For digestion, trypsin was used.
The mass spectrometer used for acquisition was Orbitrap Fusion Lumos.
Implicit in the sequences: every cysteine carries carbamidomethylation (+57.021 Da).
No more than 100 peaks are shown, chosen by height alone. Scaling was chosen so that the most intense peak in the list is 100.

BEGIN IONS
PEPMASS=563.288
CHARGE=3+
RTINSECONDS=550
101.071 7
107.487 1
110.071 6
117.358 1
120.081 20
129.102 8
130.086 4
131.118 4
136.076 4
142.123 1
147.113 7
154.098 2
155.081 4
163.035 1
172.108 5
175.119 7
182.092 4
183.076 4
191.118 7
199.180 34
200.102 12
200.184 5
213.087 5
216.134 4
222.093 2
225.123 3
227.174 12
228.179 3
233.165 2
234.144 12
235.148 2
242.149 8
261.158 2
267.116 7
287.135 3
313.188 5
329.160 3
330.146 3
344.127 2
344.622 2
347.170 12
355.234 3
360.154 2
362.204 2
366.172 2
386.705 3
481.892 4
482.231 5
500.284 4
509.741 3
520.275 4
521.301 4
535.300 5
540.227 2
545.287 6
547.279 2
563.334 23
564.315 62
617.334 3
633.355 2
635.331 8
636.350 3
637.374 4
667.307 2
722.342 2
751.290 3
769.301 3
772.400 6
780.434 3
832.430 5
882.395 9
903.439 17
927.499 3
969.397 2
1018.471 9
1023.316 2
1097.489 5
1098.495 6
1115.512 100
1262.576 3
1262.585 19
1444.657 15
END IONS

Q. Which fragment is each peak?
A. y1 +K = 147.113, y2 +S = 234.144, y5 +SSI = 521.301, y6 +N = 635.331, y7 +H = 772.400, y7 2+ = 386.705, y8 +M = 903.439, y9 +D = 1018.471, y9 2+ = 509.741, y10 +P = 1115.512, y11 +F = 1262.585, y12 2+ +A = 667.307, b2 +IL = 227.174, b3 +Q = 355.234, y1-H2O = 129.102, y1-NH3 = 130.086, y2-H2O = 216.134, y6-H2O = 617.334, y10-H2O = 1097.489, y10-NH3 = 1098.495, y13-NH3 = 1444.657, y13-H2O 2+ = 722.342, a2 = 199.180, internal-QA-CO = 172.108, internal-QA = 200.102, internal-PD = 213.087, internal-LQ = 242.149, internal-LQA = 313.188, internal-PDM = 344.127, internal-QAF = 347.170, internal-FPD = 360.154, imm Q = 101.071, imm H = 110.071, imm F = 120.081, a2 iso1 = 200.184, b2 iso1 = 228.179, y2 iso1 = 235.148

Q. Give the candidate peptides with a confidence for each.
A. ILQAFPDMHNSSISK (prob. 99%)

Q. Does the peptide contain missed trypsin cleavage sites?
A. Missed cleavages: none.